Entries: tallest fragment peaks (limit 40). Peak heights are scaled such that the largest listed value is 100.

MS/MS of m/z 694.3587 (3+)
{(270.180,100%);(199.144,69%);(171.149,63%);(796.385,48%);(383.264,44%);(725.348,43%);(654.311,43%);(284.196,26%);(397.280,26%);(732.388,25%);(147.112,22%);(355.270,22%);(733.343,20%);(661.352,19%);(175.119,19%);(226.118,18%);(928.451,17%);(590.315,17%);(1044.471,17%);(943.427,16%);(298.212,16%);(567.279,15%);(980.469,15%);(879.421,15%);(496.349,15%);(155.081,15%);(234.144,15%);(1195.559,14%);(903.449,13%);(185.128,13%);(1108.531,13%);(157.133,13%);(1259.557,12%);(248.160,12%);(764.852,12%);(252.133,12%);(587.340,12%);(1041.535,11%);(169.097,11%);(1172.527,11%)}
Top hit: VVALLGPATSGATM(+15.99)AASTM(+15.99)ATK
Confidence: 0.99
Formula: C87H153N23O31S2
Theoretical neutral mass: 2080.0544 Da
Error: -0.1 ppm
Share of listed intensity explained: 87%
Backbone bonds with an ion: 15 of 21
Observed mass: 2080.054 Da
Order not shown by the fragments: P7-T9, G11-A12, T18-A20
Interpreted peaks: 147.112 (y1) | 248.160 (y2) | 567.279 (y5) | 654.311 (y6) | 725.348 (y7) | 796.385 (y8) | 943.427 (y9) | 1044.471 (y10) | 1172.527 (y12) | 1259.557 (y13) | 764.852 (y16²⁺) | 199.144 (b2) | 270.180 (b3) | 383.264 (b4) | 496.349 (b5) | 590.315 (y6-CH4SO) | 661.352 (y7-CH4SO) | 732.388 (y8-CH4SO) | 879.421 (y9-CH4SO) | 980.469 (y10-CH4SO) | 1108.531 (y12-CH4SO) | 1195.559 (y13-CH4SO) | 171.149 (a2) | 355.270 (a4) | 155.081 (int(GP)) | 157.133 (int(AL-CO)) | 169.097 (int(PA)) | 185.128 (int(AL)) | 226.118 (int(GPA)) | 284.196 (int(VAL)) | 298.212 (int(ALL)) | 397.280 (int(VALL))

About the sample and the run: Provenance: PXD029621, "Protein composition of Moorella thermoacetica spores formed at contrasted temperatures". Sample species: Moorella thermoacetica ATCC 39073. Proteins were subjected to digestion with trypsin. How were the spectra acquired? On Exactive Plus, using HCD.